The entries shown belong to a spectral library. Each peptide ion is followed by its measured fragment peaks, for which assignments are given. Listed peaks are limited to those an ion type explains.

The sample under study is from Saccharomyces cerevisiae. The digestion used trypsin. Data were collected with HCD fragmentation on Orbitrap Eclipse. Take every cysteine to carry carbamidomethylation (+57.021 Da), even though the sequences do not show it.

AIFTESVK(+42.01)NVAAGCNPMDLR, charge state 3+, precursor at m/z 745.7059
- 1033.455(999) [y9]
- 1104.492(961) [y10]
- 962.418(908) [y8]
- 631.323(645) [y5]
- 288.204(597) [y2]
- 157.134(434) [a2]
- 905.397(231) [y7]
- 185.129(207) [b2]
- 285.157(204) [internal-K(+42.01)N]
- 1317.604(154) [y12]
- 1032.536(138) [b9]
- 384.225(124) [internal-VK(+42.01)N]
- 1203.560(106) [y11]
- 175.120(102) [y1]
- 332.198(100) [b3]
- 730.377(94) [b7-H2O]
- 316.166(93) [y5(2+)]
- 1131.603(92) [b10]
- 918.494(92) [b8]
- 403.231(88) [y3]
- 249.124(69) [internal-FT]
- 433.245(68) [b4]
- 900.482(67) [b8-H2O]
- 544.278(67) [b5-H2O]
- 186.124(64) [internal-NV-CO]
- 748.388(60) [b7]
- 1014.525(54) [b9-H2O]
- 357.214(53) [internal-SVK(+42.01)]
- 562.288(53) [b5]
- 471.257(53) [internal-SVK(+42.01)N]
- 1487.710(51) [y13]
- 534.272(49) [y4]
- 339.204(48) [internal-SVK(+42.01)-H2O]
- 649.320(48) [b6]
- 614.298(47) [y5-NH3]
- 360.157(46) [internal-MDL]
- 221.129(46) [internal-FT-CO]
- 566.304(44) [b10(2+)]
- 459.751(43) [b8(2+)]
- 231.114(42) [internal-FT-H2O]
- 415.235(42) [b4-H2O]
- 214.120(40) [internal-NV]
Estimated confidence: 0.99

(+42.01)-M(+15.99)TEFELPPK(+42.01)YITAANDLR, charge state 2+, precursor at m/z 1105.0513
- 1400.756(999) [y12]
- 700.882(254) [y12(2+)]
- 402.134(237) [b3-H2O]
- 420.144(207) [b3]
- 288.204(199) [y2]
- 190.054(142) [b1]
- 760.396(95) [y7]
- 1303.703(92) [y11]
- 507.209(87) [internal-TEFE]
- 567.213(86) [b4]
- 231.098(86) [internal-TE]
- 1036.542(83) [y9]
- 273.091(80) [b2-H2O]
- 277.119(78) [internal-EF]
- 378.167(77) [internal-TEF]
- 549.203(74) [b4-H2O]
- 291.102(72) [b2]
- 1514.846(68) [y13 M+1]
- 873.480(65) [y8]
- 641.367(62) [internal-PPK(+42.01)YI]
- 1383.733(59) [y12-NH3]
- 528.283(57) [internal-PPK(+42.01)Y]
- 175.119(56) [y1]
- 1513.834(55) [y13]
- 652.354(54) [y11(2+)]
- 365.218(50) [internal-PPK(+42.01)]
- 678.245(46) [b5-H2O]
- 1642.893(39) [y14]
- 659.347(38) [y6]
- 268.167(37) [internal-PK(+42.01)]
- 1206.647(34) [y10]
- 588.314(32) [y5]
- 249.123(30) [internal-EF-CO]
- 431.230(29) [internal-PK(+42.01)Y]
- 1382.755(28) [y12-H2O]
- 696.258(28) [b5]
- 390.203(27) [internal-FEL]
- 517.275(19) [y4]
- 403.230(19) [y3]
- 259.108(18) [internal-EF-H2O]
Estimated confidence: 0.99